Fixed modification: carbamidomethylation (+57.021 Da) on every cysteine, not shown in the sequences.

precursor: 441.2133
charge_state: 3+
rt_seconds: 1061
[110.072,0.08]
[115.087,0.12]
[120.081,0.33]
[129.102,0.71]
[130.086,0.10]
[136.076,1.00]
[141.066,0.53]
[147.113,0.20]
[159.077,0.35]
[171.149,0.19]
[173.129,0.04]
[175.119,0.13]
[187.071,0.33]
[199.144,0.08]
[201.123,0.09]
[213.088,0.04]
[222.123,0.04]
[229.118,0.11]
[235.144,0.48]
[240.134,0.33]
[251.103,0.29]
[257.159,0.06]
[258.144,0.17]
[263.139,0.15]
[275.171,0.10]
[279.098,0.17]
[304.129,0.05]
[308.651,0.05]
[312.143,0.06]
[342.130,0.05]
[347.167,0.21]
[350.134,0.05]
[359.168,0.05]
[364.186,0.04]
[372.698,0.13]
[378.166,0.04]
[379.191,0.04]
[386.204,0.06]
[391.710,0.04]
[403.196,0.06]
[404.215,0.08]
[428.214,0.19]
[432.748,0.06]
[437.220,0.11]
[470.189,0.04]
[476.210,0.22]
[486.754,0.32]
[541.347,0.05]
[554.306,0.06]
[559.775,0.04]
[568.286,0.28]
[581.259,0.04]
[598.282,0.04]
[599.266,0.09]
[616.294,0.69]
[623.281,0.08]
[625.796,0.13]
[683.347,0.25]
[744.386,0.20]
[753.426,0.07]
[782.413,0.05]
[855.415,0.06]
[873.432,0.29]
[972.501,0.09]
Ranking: {"ADYVEKPDEQK": "confident, 99%"}
Modified residues: none
Calculated mass: 1320.6198 Da
Precursor error: -1.3 ppm
Explained intensity: 70%
Cleavages seen: 9 of 10
Measured neutral mass: 1320.618 Da
Fragment ions:
129.102: y1-H2O
130.086: y1-NH3
136.076: immonium Y
147.113: y1
159.077: a2
187.071: b2
201.123: internal-VE-CO
213.088: internal-PD
229.118: internal-VE
235.144: internal-YV-CO
251.103: internal-DY-CO
257.159: y2-H2O
258.144: y2-NH3
263.139: internal-YV
275.171: y2
279.098: internal-DY
308.651: y5++
342.130: internal-PDE
350.134: b3
364.186: y6-NH3++
372.698: y6++
378.166: internal-DYV
379.191: y9+++
386.204: y3-H2O
404.215: y3
428.214: y7-H2O++
437.220: y7++
470.189: internal-PDEQ
486.754: y8++
559.775: y9-NH3++
568.286: y9++
598.282: y5-H2O
599.266: y5-NH3
616.294: y5
625.796: y10++
744.386: y6
855.415: y7-H2O
873.432: y7
972.501: y8

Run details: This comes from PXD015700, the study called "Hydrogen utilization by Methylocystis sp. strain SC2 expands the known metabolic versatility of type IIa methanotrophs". The specimen is from Methylocystis hydrogenophila. Digested with trypsin. Data acquired on Q Exactive.